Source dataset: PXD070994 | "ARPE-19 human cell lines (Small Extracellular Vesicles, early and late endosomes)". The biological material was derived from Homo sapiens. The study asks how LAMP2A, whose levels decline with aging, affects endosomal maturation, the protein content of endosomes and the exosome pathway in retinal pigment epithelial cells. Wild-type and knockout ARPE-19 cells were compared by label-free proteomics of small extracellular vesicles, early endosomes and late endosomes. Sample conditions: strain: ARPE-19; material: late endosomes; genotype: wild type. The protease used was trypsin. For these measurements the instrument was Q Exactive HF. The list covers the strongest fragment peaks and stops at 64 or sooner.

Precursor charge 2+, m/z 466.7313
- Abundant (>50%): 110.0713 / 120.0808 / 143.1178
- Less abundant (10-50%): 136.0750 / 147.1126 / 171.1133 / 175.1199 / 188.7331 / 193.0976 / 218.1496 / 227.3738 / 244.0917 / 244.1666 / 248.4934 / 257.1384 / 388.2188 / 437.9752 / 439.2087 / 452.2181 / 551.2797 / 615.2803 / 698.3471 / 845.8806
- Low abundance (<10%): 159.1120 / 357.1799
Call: GLFYSM(ox)AK [firm]
Chemical formula: C43H65N9O12S | Calculated mass: 931.4473 Da | Matched intensity: 51% | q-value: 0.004 | Organism: Homo sapiens | Order taken from the database: G1-L2, S5-M6
Interpreted peaks: 120.08 [Imm-F], 136.08 [Imm-Y], 143.12 [a2], 147.11 [y1], 171.11 [b2], 218.15 [y2], 388.22 [y4-CH4SO], 452.22 [y4], 551.28 [y5-CH4SO], 615.28 [y5], 698.35 [y6-CH4SO]